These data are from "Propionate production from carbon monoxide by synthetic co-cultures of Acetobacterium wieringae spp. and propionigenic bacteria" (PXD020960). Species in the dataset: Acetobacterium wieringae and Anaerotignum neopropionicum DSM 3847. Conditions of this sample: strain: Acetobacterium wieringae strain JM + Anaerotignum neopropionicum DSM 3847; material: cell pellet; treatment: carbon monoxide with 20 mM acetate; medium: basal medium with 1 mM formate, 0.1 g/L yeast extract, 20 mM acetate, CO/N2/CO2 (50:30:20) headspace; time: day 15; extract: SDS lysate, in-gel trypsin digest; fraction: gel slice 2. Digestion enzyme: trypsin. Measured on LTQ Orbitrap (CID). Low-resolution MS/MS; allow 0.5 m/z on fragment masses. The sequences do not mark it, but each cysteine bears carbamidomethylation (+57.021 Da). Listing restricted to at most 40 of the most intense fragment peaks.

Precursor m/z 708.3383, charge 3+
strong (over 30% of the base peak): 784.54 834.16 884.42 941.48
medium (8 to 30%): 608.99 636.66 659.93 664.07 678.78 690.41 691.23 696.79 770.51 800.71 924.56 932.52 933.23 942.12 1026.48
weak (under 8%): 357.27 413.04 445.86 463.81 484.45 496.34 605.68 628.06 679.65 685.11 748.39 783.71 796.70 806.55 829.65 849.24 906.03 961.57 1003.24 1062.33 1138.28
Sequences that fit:
#1 AGINTVEDLANKTEEEMMK, probability 0.99
Modifications: none | Elemental formula: C87H147N23O34S2 | Intensity explained: 49% | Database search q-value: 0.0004 | Source protein: DNA-directed RNA polymerase subunit alpha (rpoA, A0A136WCW2) | Taxon: Anaerotignum neopropionicum
What each peak is: 784.54: y13++ | 834.16: y14++ | 884.42: y15++ | 941.48: y16++ | 628.06: y16+++ | 1026.48: y18++ | 932.52: y16-H2O++